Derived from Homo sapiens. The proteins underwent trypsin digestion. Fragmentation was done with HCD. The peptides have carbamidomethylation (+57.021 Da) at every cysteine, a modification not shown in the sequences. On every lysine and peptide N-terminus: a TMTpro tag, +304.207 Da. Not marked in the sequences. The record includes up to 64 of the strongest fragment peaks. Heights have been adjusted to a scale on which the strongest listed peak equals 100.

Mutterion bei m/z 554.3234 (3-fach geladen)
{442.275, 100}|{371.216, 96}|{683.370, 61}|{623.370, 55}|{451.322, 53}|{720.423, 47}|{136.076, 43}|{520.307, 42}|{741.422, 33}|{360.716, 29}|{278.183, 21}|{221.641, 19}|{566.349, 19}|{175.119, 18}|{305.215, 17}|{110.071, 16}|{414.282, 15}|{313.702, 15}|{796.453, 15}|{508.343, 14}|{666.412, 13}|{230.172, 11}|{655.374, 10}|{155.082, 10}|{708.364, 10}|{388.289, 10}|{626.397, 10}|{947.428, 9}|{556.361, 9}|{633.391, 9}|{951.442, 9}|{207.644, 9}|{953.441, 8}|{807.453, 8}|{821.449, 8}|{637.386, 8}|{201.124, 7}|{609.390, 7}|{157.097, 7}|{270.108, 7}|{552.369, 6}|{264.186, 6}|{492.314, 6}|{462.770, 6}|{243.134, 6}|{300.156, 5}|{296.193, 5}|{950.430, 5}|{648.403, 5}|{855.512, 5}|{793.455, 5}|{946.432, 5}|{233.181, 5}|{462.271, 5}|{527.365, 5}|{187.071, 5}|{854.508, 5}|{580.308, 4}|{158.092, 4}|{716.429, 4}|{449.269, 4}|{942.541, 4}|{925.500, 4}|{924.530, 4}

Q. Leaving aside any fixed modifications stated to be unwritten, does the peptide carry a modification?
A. Negative.

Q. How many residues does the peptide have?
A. It contains 10 residues.

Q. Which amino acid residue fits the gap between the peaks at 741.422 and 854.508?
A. Subtraction gives 113.086, which matches the residue mass of leucine or isoleucine (L/I) (113.084).

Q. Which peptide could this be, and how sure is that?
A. HIADLSPGDK
Estimated confidence: 0.99
Close rivals: none

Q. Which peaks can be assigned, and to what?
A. 442.275 (b1), 371.216 (b4^2), 623.370 (y3), 451.322 (y1), 720.423 (y4), 741.422 (b4), 360.716 (y4^2), 278.183 (b2^2), 221.641 (b1^2), 566.349 (y2), 305.215 (cleaved tag), 110.071 (imm(H)), 414.282 (a1), 313.702 (b3^2), 155.082 (PG internal), 626.397 (b3), 807.453 (y5), 201.124 (LS internal), 270.108 (PGD internal), 300.156 (IAD internal), 462.271 (b6-H2O^2), 527.365 (a2), 187.071 (AD internal), 854.508 (b5)
Probable co-eluting peptide: GSAYLEAGGTK, charge 3, m/z 554.65; its peaks: 449.269 (b2), 520.307 (b3), 552.369 (y2), 609.390 (y3), 666.412 (y4), 683.370 (b4), 796.453 (b5), 925.500 (b6)